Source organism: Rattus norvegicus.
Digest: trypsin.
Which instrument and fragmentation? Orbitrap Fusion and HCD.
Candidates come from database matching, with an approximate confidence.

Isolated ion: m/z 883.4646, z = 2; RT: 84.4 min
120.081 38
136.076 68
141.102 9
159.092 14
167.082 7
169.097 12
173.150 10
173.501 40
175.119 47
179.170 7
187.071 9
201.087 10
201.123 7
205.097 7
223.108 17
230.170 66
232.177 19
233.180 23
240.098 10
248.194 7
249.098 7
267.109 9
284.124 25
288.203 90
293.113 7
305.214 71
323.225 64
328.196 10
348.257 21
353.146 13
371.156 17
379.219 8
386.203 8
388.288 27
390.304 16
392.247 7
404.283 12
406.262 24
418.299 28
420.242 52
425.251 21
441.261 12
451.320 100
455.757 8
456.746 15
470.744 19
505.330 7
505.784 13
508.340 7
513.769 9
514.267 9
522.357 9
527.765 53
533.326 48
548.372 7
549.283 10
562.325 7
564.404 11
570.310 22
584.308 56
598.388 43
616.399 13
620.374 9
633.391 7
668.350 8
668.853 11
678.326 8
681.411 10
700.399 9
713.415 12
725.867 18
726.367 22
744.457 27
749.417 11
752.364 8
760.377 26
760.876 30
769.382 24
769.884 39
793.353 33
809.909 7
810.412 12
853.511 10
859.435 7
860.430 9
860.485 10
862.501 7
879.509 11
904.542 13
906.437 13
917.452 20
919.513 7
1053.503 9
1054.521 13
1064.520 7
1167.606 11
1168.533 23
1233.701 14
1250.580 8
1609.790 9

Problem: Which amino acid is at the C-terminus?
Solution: K = lysine.

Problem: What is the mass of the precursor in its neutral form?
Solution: In daltons, 1764.915, from (m/z − 1.00728) × 2.

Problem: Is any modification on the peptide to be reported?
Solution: Affirmative: a TMTpro tag on the N-terminus and a TMTpro tag on K9.

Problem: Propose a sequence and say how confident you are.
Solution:
#1 (tmtpro)-DEEDLFDFK(tmtpro), fairly confident, 90%

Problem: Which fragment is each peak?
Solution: 120.081 -> F immonium, 305.214 -> whole tag, 392.247 -> a1, 420.242 -> b1, 451.320 -> y1, 549.283 -> b2, 598.388 -> y2, 678.326 -> b3, 713.415 -> y3, 793.353 -> b4, 860.485 -> y4, 906.437 -> b5, 1053.503 -> b6, 1168.533 -> b7

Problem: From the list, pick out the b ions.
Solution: b1, b2, b3, b4, b5, b6 and b7.

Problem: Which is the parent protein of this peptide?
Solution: PHD finger protein 20-like protein 1 (Phf20l1, Q4V9H5), residues 80 to 88.

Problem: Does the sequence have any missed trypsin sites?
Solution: It has none.

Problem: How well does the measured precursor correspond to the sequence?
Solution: Calc. m/z 883.4606, error +4.5 ppm.